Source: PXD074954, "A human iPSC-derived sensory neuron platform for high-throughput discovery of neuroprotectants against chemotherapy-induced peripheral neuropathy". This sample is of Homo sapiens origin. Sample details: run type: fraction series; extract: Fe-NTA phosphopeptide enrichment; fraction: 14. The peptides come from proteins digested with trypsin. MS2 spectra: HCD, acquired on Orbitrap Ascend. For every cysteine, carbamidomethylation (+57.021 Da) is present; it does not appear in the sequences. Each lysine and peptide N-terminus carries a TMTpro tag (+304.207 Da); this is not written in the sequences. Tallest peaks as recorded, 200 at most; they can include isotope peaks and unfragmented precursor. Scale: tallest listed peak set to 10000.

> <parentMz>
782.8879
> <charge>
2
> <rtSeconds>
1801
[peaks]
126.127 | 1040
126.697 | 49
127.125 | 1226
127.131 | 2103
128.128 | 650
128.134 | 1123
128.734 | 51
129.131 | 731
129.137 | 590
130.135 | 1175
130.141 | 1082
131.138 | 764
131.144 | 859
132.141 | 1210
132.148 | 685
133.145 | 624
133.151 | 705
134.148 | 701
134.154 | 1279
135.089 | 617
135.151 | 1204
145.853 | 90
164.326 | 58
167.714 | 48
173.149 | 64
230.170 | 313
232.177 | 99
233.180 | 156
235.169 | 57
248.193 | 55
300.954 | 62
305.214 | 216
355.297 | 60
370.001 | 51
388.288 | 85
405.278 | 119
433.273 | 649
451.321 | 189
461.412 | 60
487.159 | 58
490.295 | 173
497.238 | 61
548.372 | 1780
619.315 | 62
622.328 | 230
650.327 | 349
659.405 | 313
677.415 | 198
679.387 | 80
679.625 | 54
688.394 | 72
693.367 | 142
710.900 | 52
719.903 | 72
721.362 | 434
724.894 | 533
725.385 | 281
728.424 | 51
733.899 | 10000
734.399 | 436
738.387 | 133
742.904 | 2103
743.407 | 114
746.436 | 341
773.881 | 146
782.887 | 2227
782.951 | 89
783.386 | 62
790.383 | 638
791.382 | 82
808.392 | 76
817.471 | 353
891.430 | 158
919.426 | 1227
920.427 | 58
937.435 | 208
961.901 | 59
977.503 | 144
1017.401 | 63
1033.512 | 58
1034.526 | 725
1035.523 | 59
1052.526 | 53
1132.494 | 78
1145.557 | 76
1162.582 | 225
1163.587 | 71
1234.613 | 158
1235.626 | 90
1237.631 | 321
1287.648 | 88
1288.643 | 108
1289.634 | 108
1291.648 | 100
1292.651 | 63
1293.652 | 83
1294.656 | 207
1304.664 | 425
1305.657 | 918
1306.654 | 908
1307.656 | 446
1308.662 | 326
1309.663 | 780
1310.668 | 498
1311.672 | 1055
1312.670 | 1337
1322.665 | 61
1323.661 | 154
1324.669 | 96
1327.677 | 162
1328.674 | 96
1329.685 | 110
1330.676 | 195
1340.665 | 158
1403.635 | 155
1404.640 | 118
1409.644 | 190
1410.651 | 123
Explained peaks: 451.321 is y1, 548.372 is y2, 677.415 is y3, 1132.494 is y7, 433.273 is b1, 490.295 is b2, 650.327 is b3, 721.362 is b4, 1017.401 is b6, 659.405 is y3-H2O, 746.436 is y4-H3PO4, 817.471 is y5-H3PO4, 977.503 is y6-H3PO4, 1034.526 is y7-H3PO4, 790.383 is b5-H3PO4, 919.426 is b6-H3PO4, 405.278 is a1, 622.328 is a3, 693.367 is a4, 733.899 is p-H3PO4++, 773.881 is p-H2O++, 782.887 is p++, 305.214 is intact tag, 126.127 is reporter ion, 127.125 is reporter ion, 127.131 is reporter ion, 128.128 is reporter ion, 128.134 is reporter ion, 129.131 is reporter ion, 129.137 is reporter ion, 130.135 is reporter ion, 130.141 is reporter ion, 131.138 is reporter ion, 131.144 is reporter ion, 132.141 is reporter ion, 132.148 is reporter ion, 133.145 is reporter ion, 133.151 is reporter ion, 134.148 is reporter ion, 134.154 is reporter ion, 135.151 is reporter ion, 734.399 is p-H3PO4++ isotope, 783.386 is p++ isotope, 791.382 is b5-H3PO4 isotope, 920.427 is b6-H3PO4 isotope, 1035.523 is y7-H3PO4 isotope
Assignment: QGCAS(ph)EPK, 99%
Calculated mass: 1563.7613 Da
Mass error: -0.1 ppm
Intensity explained: 70%
Bond coverage: 7 of 7
Source protein: Transcription factor HIVEP2 (HIVEP2, P31629)
Residues: 1498-1505
Taxon: Homo sapiens
Residues whose order the peaks leave open: none